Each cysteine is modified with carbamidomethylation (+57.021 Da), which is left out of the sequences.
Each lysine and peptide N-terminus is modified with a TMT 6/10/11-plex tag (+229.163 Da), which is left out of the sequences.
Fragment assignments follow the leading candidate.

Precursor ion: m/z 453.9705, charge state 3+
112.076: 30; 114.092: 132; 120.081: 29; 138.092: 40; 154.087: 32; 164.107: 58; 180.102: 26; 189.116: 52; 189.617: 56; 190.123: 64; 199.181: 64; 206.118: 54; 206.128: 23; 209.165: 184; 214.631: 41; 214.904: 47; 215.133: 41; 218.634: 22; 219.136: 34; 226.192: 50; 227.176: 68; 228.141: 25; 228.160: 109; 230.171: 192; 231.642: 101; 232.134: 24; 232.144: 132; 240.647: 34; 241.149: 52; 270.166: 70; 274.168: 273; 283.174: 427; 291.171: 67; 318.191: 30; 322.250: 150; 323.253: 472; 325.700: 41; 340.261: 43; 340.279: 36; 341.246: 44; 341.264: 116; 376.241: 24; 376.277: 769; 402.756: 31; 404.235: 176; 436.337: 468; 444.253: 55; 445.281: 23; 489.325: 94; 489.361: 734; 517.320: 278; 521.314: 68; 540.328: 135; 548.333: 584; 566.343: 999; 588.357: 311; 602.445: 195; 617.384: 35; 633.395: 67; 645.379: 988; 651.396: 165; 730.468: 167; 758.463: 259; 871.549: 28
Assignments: [(376.277, "y1 +K"), (489.361, "y2 +L"), (602.445, "y3 +L"), (404.235, "b2 +SS"), (517.320, "b3 +I"), (588.357, "b4 +A"), (645.379, "b5 +G"), (758.463, "b6 +L"), (871.549, "b7 +L"), (376.241, "a2"), (489.325, "a3"), (617.384, "a5"), (730.468, "a6"), (340.261, "LLL internal"), (230.171, "intact tag")]
Plausible peptides:
1. SSIAGLLLK | high, 99%
Chemical formula: C57[13C]8H116N12[15N]2O16
Matched intensity: 42%
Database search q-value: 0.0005
Protein: Plectin (PLEC, Q15149)
Residues: 2833-2841
Species: Homo sapiens
Measured neutral mass: 1358.890 Da
Residues the ladder does not order: S1-S2

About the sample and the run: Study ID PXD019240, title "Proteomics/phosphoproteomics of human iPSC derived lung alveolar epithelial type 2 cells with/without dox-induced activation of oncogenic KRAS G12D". The sample comes from Homo sapiens. Recorded for this sample: strain: iPSC line with NKX2-1 GFP and SFTPC tdTomato reporters; material: iPSC-derived alveolar epithelial type 2 cells; genotype: doxycycline-inducible KRAS G12D in AAVS1; extract: whole proteome; tmt mix: doxycycline vs vehicle. Cleaved with trypsin. For these measurements the instrument was Q Exactive HF-X. Where isotope peaks gave a fragment's charge, it was converted to its singly charged m/z.